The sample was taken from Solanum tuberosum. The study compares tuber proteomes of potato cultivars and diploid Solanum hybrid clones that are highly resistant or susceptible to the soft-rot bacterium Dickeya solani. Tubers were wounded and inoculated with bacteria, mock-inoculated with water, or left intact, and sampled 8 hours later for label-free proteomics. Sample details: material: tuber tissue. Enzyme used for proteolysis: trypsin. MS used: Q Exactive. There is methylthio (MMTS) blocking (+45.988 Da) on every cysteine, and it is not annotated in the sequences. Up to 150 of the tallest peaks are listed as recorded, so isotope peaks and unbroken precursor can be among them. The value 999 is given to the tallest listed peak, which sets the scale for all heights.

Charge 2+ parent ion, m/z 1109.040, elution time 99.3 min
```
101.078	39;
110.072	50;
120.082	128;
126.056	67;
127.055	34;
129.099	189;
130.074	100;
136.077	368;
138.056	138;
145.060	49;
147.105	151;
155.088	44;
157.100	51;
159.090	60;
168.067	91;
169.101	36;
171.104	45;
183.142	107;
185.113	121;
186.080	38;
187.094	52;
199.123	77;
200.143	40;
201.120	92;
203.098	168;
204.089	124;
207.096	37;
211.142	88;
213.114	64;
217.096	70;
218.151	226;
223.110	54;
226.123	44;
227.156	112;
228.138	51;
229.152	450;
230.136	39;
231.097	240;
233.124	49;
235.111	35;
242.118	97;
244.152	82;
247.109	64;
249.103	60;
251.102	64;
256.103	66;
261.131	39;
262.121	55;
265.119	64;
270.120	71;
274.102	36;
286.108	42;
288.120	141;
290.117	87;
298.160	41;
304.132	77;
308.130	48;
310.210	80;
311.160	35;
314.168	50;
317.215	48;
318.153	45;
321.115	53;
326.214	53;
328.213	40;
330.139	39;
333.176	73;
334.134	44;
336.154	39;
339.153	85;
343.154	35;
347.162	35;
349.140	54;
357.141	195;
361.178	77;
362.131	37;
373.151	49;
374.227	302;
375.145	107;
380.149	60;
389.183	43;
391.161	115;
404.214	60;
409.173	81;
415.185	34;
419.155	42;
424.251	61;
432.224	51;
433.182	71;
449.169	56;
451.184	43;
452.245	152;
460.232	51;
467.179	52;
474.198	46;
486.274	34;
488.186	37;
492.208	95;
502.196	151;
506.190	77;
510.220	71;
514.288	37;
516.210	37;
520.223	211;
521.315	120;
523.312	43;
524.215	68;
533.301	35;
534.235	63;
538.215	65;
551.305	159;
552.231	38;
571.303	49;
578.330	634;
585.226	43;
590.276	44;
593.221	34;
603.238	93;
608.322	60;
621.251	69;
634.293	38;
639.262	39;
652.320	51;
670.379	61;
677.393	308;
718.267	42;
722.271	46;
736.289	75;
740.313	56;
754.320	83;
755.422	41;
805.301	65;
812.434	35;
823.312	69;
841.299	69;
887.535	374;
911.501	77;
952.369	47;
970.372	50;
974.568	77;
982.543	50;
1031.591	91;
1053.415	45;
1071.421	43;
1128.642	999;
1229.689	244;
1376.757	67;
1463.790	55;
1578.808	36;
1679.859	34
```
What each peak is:
218.151,y2
317.215,y3
578.330,y6
677.393,y7
887.535,y9
974.568,y10
1031.591,y11
1128.642,y12
1229.689,y13
1376.757,y14
1463.790,y15
1578.808,y16
1679.859,y17
231.097,b2
288.120,b3
538.215,b5
639.262,b6
201.120,y2-NH3
357.141,b4-H2O
621.251,b6-H2O
823.312,b8-H2O
970.372,b9-H2O
1071.421,b10-H2O
510.220,a5
145.060,int(GS)
223.110,int(SY-CO)
247.109,int(YT-H2O)
251.102,int(SY)
262.121,int(GFG)
265.119,int(YT)
274.102,int(EGS)
310.210,int(PIV)
336.154,int(SFT)
409.173,int(GSYT)
451.184,int(TDSF)
467.179,int(SYTD)
120.082,Imm-F
136.077,Imm-Y
Proposed peptide: TEGSYTDSFTPGSPIVGFGVAK, probability 99%
PTMs: none
Chemical formula: C100H149N23O34
Calculated mass: 2216.0637 Da
Share of listed intensity explained: 40%
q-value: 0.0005
Measured neutral mass: 2216.065 Da
Stretches of unproven order: T1-E2, S4-Y5, P14-I15, G17-G19, A21-K22